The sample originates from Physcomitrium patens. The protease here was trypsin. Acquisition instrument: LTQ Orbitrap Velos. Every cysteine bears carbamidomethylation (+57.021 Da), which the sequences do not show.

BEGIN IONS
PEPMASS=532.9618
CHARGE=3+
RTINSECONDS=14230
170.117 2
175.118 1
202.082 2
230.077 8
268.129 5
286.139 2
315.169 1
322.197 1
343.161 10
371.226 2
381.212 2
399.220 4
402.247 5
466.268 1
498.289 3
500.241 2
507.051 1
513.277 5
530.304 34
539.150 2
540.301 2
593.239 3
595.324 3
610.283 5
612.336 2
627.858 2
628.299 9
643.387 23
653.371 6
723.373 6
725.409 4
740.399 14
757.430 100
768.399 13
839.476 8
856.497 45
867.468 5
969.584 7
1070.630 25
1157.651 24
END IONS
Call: NDIPSTLVNIQNLR, 0.99
Mods: none
Molecular formula: C68H117N21O23
Precursor mass error: +0.3 ppm
Explained intensity: 88%
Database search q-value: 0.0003
Neutral mass: 1595.864 Da
Order not fixed by the main ion series: N1-D2, N12-L13
Annotation: y1 = 175.118; a2 = 202.082; b2 = 230.077; internal PST-H2O = 268.129; internal PST = 286.139; a3 = 315.169; y5²⁺ = 322.197; b3 = 343.161; internal IPST = 399.220; y3 = 402.247; internal PSTLV = 498.289; y4-NH3 = 513.277; y4 = 530.304; b6-H2O = 610.283; internal PSTLVN = 612.336; y11²⁺ = 627.858; b6 = 628.299; y5 = 643.387; b7-H2O = 723.373; y6-NH3 = 740.399; y6 = 757.430; y7-NH3 = 839.476; y7 = 856.497; y8 = 969.584; y9 = 1070.630; y10 = 1157.651